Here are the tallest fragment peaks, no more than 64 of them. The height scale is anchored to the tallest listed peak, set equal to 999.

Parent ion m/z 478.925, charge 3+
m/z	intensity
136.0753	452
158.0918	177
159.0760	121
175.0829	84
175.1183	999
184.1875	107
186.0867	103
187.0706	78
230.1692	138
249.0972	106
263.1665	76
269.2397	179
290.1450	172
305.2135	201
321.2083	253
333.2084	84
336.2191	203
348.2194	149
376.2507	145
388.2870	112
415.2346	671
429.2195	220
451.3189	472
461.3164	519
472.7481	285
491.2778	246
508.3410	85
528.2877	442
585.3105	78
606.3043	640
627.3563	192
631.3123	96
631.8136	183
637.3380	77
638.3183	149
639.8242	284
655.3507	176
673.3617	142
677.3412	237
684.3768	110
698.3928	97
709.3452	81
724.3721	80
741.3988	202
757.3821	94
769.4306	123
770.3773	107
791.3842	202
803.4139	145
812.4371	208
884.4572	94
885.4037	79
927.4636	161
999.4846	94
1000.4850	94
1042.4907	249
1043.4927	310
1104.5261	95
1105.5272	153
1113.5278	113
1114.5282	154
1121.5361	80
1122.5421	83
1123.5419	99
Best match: [TMTpro]-ADDANVVRDR (near certain)
PTMs: a TMTpro tag on the N-terminus | Elemental formula: C52[13C]7H100N18[15N]2O21 | Calculated mass: 1433.7547 Da | Explained intensity: 50% | Protein match: Collagen alpha-1(I) chain (COL1A1, P02452) | Protein positions: 1218-1227 | Protein's organism: Homo sapiens | Residues whose order the peaks leave open: V6-R8
Peaks accounted for:
- 175.1183: y1
- 290.1450: y2
- 415.2346: y7²⁺
- 472.7481: y8²⁺
- 376.2507: b1
- 491.2778: b2
- 606.3043: b3
- 677.3412: b4
- 791.3842: b5
- 158.0918: y1-NH3
- 429.2195: y3-NH3
- 528.2877: y4-NH3
- 627.3563: y5-NH3
- 741.3988: y6-NH3
- 812.4371: y7-NH3
- 927.4636: y8-NH3
- 1042.4907: y9-NH3
- 159.0760: DA-CO internal
- 186.0867: AN internal
- 187.0706: DA internal
- 305.2135: intact tag
- 1043.4927: y9-NH3 M+1

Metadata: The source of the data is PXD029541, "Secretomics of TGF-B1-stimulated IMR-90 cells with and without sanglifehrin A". organism=Homo sapiens. Experimental condition: strain: IMR-90; material: lung fibroblast culture supernatant (secretome); method: TMT multiplexed, Orbitrap Fusion Lumos; extract: tryptic peptides. Digest: trypsin.